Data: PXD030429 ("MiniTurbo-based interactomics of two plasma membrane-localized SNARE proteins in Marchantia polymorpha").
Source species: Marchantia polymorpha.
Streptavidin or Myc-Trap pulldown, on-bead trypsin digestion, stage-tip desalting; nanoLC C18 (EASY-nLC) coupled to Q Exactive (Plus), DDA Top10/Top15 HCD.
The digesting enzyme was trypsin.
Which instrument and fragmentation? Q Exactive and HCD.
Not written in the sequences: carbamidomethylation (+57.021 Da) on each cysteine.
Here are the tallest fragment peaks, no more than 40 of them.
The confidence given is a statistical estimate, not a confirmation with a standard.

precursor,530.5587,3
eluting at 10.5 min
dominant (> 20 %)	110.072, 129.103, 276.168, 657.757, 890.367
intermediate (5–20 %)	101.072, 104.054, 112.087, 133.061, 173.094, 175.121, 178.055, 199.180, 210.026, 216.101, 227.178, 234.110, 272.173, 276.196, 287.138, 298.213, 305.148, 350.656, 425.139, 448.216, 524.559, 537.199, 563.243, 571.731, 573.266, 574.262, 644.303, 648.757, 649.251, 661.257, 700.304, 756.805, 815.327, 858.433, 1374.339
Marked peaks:
276.168  y2
110.072  H immonium
657.757  b12^2
890.367  b8
175.121  y1
573.266  b5
563.243  y5
700.304  y6
571.731  b10^2
644.303  b6
287.138  b5^2
448.216  y4
524.559  p-H2O^3
649.251  b12-NH3^2
104.054  M immonium
815.327  y7
350.656  y6^2
216.101  y4-NH3^2
648.757  b12-H2O^2
112.087  R-NH3 immonium
Candidate sequences:
- RGTEEAMDHDGDTR (confidence 0.99)
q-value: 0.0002
Observed mass: 1588.654 Da
Order taken from the database: R1-E5, G11-D12